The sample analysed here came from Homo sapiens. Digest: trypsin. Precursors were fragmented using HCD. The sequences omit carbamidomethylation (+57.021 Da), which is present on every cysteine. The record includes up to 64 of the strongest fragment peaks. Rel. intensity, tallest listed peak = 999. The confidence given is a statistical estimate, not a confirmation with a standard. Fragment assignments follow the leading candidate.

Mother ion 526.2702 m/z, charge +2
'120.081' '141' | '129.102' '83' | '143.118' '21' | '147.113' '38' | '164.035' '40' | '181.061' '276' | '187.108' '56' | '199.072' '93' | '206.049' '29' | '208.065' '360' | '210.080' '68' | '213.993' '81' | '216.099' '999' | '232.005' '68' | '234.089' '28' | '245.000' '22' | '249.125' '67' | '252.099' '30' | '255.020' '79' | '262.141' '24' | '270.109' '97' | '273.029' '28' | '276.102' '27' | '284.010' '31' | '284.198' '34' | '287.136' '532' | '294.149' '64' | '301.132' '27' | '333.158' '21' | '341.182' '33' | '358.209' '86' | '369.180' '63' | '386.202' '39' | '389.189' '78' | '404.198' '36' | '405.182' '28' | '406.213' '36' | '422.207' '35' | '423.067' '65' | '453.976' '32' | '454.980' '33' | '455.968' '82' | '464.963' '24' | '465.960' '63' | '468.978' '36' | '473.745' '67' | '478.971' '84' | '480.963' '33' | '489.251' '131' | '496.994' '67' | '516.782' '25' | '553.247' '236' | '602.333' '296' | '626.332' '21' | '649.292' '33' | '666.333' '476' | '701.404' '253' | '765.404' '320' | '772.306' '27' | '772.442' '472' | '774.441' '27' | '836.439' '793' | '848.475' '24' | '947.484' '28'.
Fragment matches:
y1 +K	147.113
y2 +M[+15.9949]	294.149
y3 +Q	422.207
y4 +M	553.247
y5 +L	666.333
y6 +V	765.404
y7 +A	836.439
b2 +SQ	216.099
b3 +A	287.136
b4 +V	386.202
y1-H2O	129.102
y3-H2O	404.198
y3-NH3	405.182
y4-CH4SO	489.251
y5-CH4SO	602.333
y6-CH4SO	701.404
y7-CH4SO	772.442
b2-NH3	199.072
b3-NH3	270.109
b4-NH3	369.180
a4	358.209
internal QM[+15.9949]	276.102
internal AVL	284.198
Suggested sequence: SQAVLMQM[+15.9949]K
Match confidence: 0.99
Formula: C43H78N12O14S2 | Monoisotopic mass: 1050.5202 Da | Backbone bonds with an ion: 7 of 8 | Species: Homo sapiens